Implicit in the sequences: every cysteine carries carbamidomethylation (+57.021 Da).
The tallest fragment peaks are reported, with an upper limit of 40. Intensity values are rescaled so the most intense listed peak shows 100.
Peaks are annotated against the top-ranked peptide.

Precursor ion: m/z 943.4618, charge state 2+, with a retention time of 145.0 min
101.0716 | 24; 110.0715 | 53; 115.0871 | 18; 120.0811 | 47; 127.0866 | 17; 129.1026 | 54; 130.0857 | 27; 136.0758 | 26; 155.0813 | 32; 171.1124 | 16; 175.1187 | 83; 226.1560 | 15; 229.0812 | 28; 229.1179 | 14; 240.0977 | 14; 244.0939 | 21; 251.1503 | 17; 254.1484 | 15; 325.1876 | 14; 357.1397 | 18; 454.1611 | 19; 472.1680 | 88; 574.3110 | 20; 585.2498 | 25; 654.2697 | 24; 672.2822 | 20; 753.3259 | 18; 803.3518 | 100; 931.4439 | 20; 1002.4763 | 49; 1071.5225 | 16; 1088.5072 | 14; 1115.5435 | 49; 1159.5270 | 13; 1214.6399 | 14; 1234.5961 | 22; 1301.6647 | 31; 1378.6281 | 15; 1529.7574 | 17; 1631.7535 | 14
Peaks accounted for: 803.35 (y7+), 472.17 (b4+), 175.12 (y1+), 1002.48 (y9+), 155.08 (PG internal), 1301.66 (y12+), 229.08 (b2+), 585.25 (b5+), 654.27 (b6-H2O+), 101.07 (Imm-Q), 244.09 (QD internal), 931.44 (y8+), 672.28 (b6+), 357.14 (b3+), 127.09 (PG-CO internal), 226.16 (KP internal), 1214.64 (y11+), 229.12 (DI internal)
Interpretation: (fo)-AEQDISVLAKPGSEEER 85%
Elemental formula: C78H128N22O32
Precursor error: +1.3 ppm
Matched intensity: 55%
Source protein: Adenosylhomocysteinase (ahcY, Q7WQX5)
Protein positions: 151-167
Protein's organism: Bordetella bronchiseptica

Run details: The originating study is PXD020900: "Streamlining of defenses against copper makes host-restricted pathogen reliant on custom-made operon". Sample origin: Bordetella bronchiseptica. Sample conditions: material: cells; medium: Stainer-Scholte medium. Proteolysis: trypsin. Mass spectrometer used: Q Exactive.